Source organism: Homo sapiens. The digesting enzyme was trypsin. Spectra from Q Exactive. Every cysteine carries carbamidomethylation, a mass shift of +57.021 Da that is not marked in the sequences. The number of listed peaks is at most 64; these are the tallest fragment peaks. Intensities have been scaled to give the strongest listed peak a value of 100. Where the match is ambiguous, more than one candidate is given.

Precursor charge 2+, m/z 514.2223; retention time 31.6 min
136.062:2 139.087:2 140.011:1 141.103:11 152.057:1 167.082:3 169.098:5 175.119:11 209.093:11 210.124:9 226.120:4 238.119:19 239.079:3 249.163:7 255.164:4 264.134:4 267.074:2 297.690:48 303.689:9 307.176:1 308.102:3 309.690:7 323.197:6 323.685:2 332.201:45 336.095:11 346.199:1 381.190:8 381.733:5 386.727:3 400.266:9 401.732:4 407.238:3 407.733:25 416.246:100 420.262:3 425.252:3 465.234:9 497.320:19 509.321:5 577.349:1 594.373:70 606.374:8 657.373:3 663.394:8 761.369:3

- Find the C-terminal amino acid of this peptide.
  R, that is, arginine.

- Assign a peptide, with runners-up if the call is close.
  1. S(+79.97)VS(+79.97)PPPKR | 99%

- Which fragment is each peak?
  [(594.373, "y5"), (297.690, "y5^2+"), (332.201, "y6-98^2+"), (497.320, "y4"), (175.119, "y1"), (336.095, "b3-98"), (465.234, "prec-98^2+"), (400.266, "y3"), (663.394, "y6-98"), (381.190, "y6^2+"), (249.163, "y4^2+"), (381.733, "y7-98^2+"), (169.098, "b2-98"), (239.079, "a2"), (761.369, "y6"), (420.262, "internal PPPK"), (267.074, "b2"), (140.011, "a1"), (577.349, "y5-17")]

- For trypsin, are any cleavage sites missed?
  The sequence shows 1: after K7.

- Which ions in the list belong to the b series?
  b2.